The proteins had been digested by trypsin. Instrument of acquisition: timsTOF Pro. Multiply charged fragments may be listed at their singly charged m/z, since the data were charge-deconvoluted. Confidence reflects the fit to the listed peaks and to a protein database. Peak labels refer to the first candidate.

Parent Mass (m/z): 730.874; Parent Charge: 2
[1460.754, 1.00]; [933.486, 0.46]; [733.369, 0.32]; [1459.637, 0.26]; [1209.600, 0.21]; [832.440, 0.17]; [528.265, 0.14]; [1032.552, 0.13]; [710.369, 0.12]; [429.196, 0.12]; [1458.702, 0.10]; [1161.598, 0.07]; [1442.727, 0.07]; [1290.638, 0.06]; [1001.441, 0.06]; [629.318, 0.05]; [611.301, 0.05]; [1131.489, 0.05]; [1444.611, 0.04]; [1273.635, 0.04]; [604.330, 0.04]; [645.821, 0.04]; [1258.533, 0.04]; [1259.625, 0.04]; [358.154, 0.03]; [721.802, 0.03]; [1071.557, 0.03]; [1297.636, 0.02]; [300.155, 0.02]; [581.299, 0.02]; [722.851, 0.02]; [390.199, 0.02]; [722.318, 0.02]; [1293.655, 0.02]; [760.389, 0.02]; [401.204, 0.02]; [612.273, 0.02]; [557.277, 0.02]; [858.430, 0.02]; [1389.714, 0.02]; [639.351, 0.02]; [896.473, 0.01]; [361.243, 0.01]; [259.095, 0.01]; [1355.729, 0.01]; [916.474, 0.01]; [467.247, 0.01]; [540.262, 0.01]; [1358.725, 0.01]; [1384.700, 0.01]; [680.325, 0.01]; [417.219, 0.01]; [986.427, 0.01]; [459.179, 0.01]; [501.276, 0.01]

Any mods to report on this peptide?
Yes, it is modified: hydroxyisobutyrylation on K9.

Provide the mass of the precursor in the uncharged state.
Evaluating 2 × (m/z − 1.00728) gives 1459.733 Da.

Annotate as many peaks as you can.
390.199 y3
604.330 y4
733.369 y5
832.440 y6
933.486 y7
467.247 y7 2+
1032.552 y8
1161.598 y9
581.299 y9 2+
1290.638 y10
645.821 y10 2+
1389.714 y11
300.155 b3
429.196 b4
528.265 b5
629.318 b6
1071.557 b9
611.301 b6-H2O
710.369 b7-H2O
401.204 a4
1460.754 parent

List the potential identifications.
AVEEVTVEK[+86.0368]NEK, probability 90%

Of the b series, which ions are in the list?
b3, b4, b5, b6 and b9.